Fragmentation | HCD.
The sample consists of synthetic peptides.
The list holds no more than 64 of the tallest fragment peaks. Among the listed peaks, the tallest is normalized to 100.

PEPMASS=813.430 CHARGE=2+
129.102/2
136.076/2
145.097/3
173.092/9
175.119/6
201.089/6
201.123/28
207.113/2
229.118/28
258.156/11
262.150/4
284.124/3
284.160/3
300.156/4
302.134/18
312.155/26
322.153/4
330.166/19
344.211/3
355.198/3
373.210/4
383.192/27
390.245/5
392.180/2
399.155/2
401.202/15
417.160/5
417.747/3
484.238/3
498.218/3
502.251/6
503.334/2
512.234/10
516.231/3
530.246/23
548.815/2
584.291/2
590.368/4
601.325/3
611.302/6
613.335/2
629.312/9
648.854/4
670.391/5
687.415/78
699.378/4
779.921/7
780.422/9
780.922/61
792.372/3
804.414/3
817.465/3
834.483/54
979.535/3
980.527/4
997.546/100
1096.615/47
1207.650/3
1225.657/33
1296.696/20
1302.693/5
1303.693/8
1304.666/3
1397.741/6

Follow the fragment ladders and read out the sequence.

Neutral precursor mass: 1624.845 Da, from m/z 813.430 at charge 2+.

The y ladder begins at 19.018 (water plus a proton) and is read from the C-terminus:
y1 175.119: +156.101 = R
y2 262.150: +87.031 = S
y3 390.245: +128.095 = K
y4 503.334: +113.089 = L/I
y5 590.368: +87.034 = S
y6 687.415: +97.047 = P
y7 834.483: +147.068 = F
y8 997.546: +163.063 = Y
y9 1096.615: +99.069 = V
y10 1225.657: +129.042 = E
y11 1296.696: +71.039 = A
y12 1397.741: +101.045 = T
Mass difference, last y ion to MH+: 228.11 = a gap (could be D + L/I, or E + V, or M + P, in either order)

b ions in order from the N-terminus, measured from a proton (1.007):
b2 229.118: +228.111 = a gap (could be D + L/I, or E + V, or M + P, in either order)
b3 330.166: +101.048 = T
b4 401.202: +71.036 = A
b5 530.246: +129.044 = E
b6 629.312: +99.066 = V
b7 792.372: +163.060 = Y

From these steps alone: {228.111}TAEVYFPSLKSR. Mass does not tell L from I, so L stands for either.

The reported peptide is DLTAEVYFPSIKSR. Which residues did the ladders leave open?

- DL: calculated 228.111, observed 228.111
Total: 1624.846 Da calculated, 1624.845 Da from the precursor.

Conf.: 0.99
Peak annotations: 136.076 is immonium Y, 145.097 is internal TA-CO, 173.092 is internal TA, 175.119 is y1, 201.089 is internal AE, 201.123 is a2, 229.118 is b2, 262.150 is y2, 284.124 is internal TAE-H2O, 300.156 is internal AEV, 302.134 is internal TAE, 312.155 is b3-H2O, 330.166 is b3, 373.210 is a4, 383.192 is b4-H2O, 390.245 is y3, 392.180 is internal EVY, 401.202 is b4, 417.747 is y7 2+, 502.251 is a5, 503.334 is y4, 512.234 is b5-H2O, 530.246 is b5, 548.815 is y9 2+, 590.368 is y5, 611.302 is b6-H2O, 613.335 is y10 2+, 629.312 is b6, 648.854 is y11 2+, 670.391 is y6-NH3, 687.415 is y6, 699.378 is y12 2+, 792.372 is b7, 817.465 is y7-NH3, 834.483 is y7, 979.535 is y8-H2O, 980.527 is y8-NH3, 997.546 is y8, 1096.615 is y9, 1207.650 is y10-H2O, 1225.657 is y10, 1296.696 is y11, 1397.741 is y12